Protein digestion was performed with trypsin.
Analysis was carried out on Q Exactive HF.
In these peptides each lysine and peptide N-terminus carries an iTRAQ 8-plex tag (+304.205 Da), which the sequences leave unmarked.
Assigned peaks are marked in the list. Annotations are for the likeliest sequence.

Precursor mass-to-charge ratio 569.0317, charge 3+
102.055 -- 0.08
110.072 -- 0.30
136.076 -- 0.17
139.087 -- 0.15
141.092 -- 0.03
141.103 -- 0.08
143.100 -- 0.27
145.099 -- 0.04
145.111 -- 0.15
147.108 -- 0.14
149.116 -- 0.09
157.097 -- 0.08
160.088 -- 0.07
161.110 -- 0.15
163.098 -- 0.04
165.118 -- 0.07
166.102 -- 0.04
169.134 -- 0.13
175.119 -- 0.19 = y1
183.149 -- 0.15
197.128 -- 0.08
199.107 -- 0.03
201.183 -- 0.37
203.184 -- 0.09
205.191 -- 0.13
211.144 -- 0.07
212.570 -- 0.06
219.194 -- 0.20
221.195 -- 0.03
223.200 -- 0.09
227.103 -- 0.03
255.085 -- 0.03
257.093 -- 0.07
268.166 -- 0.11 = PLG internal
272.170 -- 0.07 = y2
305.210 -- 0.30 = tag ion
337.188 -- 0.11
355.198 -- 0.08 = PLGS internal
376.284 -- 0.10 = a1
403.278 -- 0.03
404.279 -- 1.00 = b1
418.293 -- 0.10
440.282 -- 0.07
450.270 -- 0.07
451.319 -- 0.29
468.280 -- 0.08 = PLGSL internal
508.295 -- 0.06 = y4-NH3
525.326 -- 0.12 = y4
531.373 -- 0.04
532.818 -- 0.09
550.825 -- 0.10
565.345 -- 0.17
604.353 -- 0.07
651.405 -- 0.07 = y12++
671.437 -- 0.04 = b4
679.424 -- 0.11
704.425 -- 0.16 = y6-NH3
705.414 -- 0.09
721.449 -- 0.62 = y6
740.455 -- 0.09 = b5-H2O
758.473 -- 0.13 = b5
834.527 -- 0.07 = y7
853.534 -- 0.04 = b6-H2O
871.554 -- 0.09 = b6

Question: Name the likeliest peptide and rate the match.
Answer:
  VPLGSLIPVPRPR, 99%

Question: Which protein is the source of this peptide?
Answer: Atlastin GTPase 2 (A0A3Q1GU69), residues 553 to 565; it is shared, with other genes numbering 1.

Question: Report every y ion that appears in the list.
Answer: y1, y2, y4, y6, y7 and y12.